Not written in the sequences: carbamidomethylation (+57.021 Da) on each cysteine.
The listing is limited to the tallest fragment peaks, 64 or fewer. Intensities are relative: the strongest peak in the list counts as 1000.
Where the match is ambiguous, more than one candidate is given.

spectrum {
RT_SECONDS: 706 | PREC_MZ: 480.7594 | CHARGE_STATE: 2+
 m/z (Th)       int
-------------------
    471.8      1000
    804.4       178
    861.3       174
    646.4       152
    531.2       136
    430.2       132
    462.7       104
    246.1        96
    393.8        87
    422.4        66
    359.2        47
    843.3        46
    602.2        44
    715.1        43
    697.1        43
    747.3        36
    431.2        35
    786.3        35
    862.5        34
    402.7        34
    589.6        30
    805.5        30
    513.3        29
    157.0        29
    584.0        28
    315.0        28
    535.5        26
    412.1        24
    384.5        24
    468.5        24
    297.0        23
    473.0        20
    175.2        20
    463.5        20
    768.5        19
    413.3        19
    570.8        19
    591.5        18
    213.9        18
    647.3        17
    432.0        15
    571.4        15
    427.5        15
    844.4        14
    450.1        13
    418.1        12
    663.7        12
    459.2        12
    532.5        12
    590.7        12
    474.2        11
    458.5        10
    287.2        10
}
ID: VGGTDTAIAR
Assignment confidence: 99%
Molecular formula: C39H69N13O15
Monoisotopic mass: 959.5036 Da
Error: +0.7 ppm
Share of listed intensity explained: 73%
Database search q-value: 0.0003
Protein: Peptidase M42 family protein (Amuc_0537, B2UP05)
Location: 91-100
Protein's organism: Akkermansia muciniphila
Measured neutral mass: 959.504 Da
Residues whose order the peaks leave open: D5-T6
Labelled peaks: 471.8 p-H2O(2+), 804.4 y8, 861.3 y9, 646.4 y6, 531.2 b6 or y5, 430.2 y4, 246.1 y2, 393.8 y8-H2O(2+), 359.2 y3, 843.3 y9-H2O, 602.2 b7, 747.3 y7, 786.3 b9, 862.5 y9 isotope, 402.7 y8(2+), 805.5 y8 isotope, 175.2 y1, 647.3 y6 isotope

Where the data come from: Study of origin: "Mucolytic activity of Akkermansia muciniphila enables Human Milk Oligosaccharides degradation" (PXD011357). Taxon: Akkermansia muciniphila ATCC BAA-835. Sample details: strain: Muc T (ATCC BAA-835); material: cells; genotype: wild type; medium: basal medium with 0.5% purified mucin; time: 15 h. Digest: trypsin. For these measurements the instrument was LTQ Orbitrap and fragmentation was done by CID. Fragment masses are of low resolution, good to about 0.5 m/z.